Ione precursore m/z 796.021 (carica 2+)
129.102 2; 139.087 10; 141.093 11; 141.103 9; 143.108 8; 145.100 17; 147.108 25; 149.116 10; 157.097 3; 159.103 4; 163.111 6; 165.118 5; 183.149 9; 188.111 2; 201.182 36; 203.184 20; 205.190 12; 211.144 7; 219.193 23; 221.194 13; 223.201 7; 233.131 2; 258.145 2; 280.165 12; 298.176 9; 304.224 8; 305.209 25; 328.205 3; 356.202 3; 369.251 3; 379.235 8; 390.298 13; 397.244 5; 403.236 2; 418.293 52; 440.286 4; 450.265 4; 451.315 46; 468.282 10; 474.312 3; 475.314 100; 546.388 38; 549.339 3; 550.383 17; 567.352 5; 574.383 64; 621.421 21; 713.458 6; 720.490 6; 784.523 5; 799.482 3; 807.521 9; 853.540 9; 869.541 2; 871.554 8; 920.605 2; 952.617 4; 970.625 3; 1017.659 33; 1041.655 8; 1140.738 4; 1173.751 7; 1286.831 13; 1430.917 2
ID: [iTRAQ8plex]-IGVPLSVAVK[iTRAQ8plex] (confidence 0.99)
Explained intensity: 65%
Bond coverage: 9 of 9
Protein: Uncharacterized protein (LOC102189753, A0A452FKE5)
Residues: 33-42
Residues whose order the peaks leave open: none
Ions assigned: {"129.102": "int GV-CO", "157.097": "int GV", "183.149": "int PL-CO", "211.144": "int PL", "258.145": "int SVA", "280.165": "int PLS-H2O", "298.176": "int PLS", "305.209": "intact tag", "390.298": "a1", "397.244": "int VPLS", "418.293": "b1", "451.315": "y1", "468.282": "int PLSVA", "475.314": "b2", "546.388": "a3", "550.383": "y2", "567.352": "int PLSVAV", "574.383": "b3", "621.421": "y3", "720.490": "y4", "784.523": "b5", "807.521": "y5", "853.540": "b6-H2O", "871.554": "b6", "920.605": "y6", "952.617": "b7-H2O", "970.625": "b7", "1017.659": "y7", "1041.655": "b8", "1140.738": "b9", "1173.751": "y9"}

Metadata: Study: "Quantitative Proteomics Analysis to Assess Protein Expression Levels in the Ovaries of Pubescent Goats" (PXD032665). Taxon: Capra hircus. Sample conditions: strain: Anhui white goat; material: ovary; itraq mix: prepubertal and pubertal ovaries. The sample was digested using trypsin. Note that the instrument was Q Exactive HF.